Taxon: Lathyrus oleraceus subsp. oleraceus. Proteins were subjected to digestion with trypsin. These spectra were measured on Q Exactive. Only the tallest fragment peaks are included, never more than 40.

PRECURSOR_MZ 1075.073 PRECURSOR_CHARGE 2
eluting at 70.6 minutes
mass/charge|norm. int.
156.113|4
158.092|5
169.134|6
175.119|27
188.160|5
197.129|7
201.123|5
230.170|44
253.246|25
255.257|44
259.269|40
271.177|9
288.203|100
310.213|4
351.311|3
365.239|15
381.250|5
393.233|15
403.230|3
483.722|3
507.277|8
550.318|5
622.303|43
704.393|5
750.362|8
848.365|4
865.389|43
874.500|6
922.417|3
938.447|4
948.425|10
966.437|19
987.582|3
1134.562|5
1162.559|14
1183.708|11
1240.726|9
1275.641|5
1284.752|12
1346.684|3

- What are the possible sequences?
  (tmt)-YNDQDTPVIAVSLTDIR (confidence 0.99)

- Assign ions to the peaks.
  288.20 -> y2 | 230.17 -> intact tag | 865.39 -> b5 | 622.30 -> b3 | 175.12 -> y1 | 966.44 -> b6 | 365.24 -> a1 | 393.23 -> b1 | 1162.56 -> b8 | 1284.75 -> y12 | 1183.71 -> y11 | 948.43 -> b6-H2O | 271.18 -> y2-NH3 | 750.36 -> b4 | 507.28 -> b2 | 197.13 -> int(PV) | 169.13 -> int(PV-CO) | 874.50 -> y8 | 201.12 -> int(SL) | 158.09 -> y1-NH3 | 1275.64 -> b9 | 381.25 -> int(PVIA) | 1134.56 -> a8 | 704.39 -> y6 | 848.37 -> b5-NH3 | 310.21 -> int(PVI) | 938.45 -> a6 | 1346.68 -> b10 | 987.58 -> y9 | 403.23 -> y3

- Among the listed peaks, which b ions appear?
  b1, b2, b3, b4, b5, b6, b8, b9 and b10.